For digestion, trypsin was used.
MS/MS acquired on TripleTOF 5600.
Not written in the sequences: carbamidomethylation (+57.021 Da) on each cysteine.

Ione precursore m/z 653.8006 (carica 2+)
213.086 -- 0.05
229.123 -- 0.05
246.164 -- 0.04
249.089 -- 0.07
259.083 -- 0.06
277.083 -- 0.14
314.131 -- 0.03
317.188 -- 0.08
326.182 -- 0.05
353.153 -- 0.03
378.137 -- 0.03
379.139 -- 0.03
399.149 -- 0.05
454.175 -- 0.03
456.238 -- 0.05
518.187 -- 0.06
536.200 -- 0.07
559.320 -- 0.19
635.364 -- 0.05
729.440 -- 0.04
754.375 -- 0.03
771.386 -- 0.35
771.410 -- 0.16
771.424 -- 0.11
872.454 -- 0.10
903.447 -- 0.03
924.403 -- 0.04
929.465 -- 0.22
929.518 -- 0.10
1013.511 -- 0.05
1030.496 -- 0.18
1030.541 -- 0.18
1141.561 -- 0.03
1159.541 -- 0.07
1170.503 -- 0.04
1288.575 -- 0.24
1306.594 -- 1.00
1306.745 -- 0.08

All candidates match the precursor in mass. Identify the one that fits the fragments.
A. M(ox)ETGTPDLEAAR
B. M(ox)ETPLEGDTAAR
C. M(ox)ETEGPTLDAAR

Answer: A, M(ox)ETGTPDLEAAR.

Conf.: almost certain, 99%
Peak assignments: b2-CH4SO at 213.086; a2 at 249.089; b2 at 277.083; b3-CH4SO at 314.131; y3 at 317.188; b3 at 378.137; y9-H2O(2+) at 456.238; b5-H2O at 518.187; b5 at 536.200; y5 at 559.320; y7-NH3 at 754.375; y7 at 771.410; y8 at 872.454; y9 at 929.465; y10 at 1030.496; y11-H2O at 1141.561; y11 at 1159.541; prec at 1306.594